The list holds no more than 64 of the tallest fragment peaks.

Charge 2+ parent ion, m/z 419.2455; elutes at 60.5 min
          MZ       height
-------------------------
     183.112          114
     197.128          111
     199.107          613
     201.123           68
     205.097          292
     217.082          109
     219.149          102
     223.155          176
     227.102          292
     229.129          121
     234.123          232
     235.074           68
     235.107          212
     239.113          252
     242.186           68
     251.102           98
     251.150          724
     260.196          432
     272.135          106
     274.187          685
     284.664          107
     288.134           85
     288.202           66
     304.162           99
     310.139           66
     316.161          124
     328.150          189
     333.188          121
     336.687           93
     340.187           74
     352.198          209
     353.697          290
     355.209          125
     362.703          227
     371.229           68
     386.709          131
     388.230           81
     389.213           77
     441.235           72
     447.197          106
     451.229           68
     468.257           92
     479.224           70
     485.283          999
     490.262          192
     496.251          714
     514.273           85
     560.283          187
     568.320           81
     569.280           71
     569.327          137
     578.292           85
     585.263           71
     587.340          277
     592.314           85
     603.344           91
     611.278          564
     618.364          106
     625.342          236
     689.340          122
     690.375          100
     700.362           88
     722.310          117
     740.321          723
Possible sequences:
- LHTPELK, 90%
Modified residues: none
Calculated mass: 836.4756 Da
Mass error: +1.0 ppm
Explained intensity: 26%
Cleavages seen: 4 of 6
Organism: Chlorobaculum tepidum
Precursor neutral mass: 836.476 Da
Order taken from the database: P4-E5, L6-K7
Peak identities:
| m/z | ion |
|---|---|
| 223.16 | a2+ |
| 242.19 | y2-H2O+ |
| 251.15 | b2+ |
| 260.20 | y2+ |
| 310.14 | TPE-H2O internal |
| 328.15 | TPE internal |
| 340.19 | PEL internal |
| 352.20 | b3+ |
| 353.70 | y6-H2O++ |
| 362.70 | y6++ |
| 371.23 | y3-H2O+ |
| 441.24 | TPEL internal |
| 560.28 | b5-H2O+ |
| 569.33 | y5-H2O+ |
| 578.29 | b5+ |
| 587.34 | y5+ |

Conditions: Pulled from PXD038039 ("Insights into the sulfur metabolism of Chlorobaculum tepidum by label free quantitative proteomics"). The sample was obtained from Chlorobaculum tepidum TLS. Sample conditions: material: whole cell lysate; time: 40 hours post incubation. Enzymatic digestion was performed using trypsin. Fragmentation = HCD.